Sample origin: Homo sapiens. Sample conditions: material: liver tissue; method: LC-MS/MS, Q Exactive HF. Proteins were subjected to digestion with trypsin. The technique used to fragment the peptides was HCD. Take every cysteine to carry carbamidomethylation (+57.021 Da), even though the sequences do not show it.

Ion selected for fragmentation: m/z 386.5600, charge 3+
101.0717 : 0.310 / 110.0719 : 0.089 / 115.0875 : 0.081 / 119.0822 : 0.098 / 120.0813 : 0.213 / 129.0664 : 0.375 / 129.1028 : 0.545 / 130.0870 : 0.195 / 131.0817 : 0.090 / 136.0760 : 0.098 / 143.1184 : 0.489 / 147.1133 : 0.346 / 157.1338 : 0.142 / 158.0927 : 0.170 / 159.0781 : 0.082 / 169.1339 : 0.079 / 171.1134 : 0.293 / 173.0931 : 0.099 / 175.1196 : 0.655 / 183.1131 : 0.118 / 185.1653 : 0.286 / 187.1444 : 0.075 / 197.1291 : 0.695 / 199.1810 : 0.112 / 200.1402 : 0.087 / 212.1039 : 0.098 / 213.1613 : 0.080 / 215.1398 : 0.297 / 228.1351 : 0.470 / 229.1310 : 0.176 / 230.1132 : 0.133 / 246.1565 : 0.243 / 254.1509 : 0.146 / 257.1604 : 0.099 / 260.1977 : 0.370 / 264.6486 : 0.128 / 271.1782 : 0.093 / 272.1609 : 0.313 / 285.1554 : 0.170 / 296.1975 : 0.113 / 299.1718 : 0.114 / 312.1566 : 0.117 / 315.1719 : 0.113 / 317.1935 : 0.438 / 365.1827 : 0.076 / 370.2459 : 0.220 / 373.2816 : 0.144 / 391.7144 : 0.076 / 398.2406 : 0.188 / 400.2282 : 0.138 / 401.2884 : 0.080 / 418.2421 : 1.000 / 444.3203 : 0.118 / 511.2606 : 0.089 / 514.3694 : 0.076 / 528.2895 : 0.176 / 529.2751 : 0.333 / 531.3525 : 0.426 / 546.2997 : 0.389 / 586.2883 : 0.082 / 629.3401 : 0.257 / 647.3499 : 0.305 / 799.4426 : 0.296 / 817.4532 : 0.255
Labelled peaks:
175.1196 y1
246.1565 y2
317.1935 y3
418.2421 y4
546.2997 y5
647.3499 y6
817.4532 y8
129.0664 b2
228.1351 b3
398.2406 b5
158.0927 y1-NH3
229.1310 y2-NH3
400.2282 y4-H2O
528.2895 y5-H2O
529.2751 y5-NH3
264.6486 y5-H2O 2+
629.3401 y6-H2O
315.1719 y6-H2O 2+
799.4426 y8-H2O
101.0717 a2
200.1402 a3
370.2459 a5
143.1184 IG-CO internal
171.1134 IG internal
173.0931 TA internal
185.1653 VI-CO internal
187.1444 LT-CO internal
197.1291 LT-H2O internal
212.1039 TQ-H2O internal
213.1613 VI internal
215.1398 LT internal
230.1132 TQ internal
254.1509 GLT-H2O internal
272.1609 GLT internal
Interpretation: AGVIGLTQTAAR
Est. probability: 99%
Modified residues: none
Calculated monoisotopic mass: 1156.6564 Da
Error: +1.5 ppm
Share of listed intensity explained: 68%
From protein: (3R)-3-hydroxyacyl-CoA dehydrogenase (HSD17B8, Q92506)
Position in protein: 174-185
Taxon: Homo sapiens
Measured neutral mass: 1156.658 Da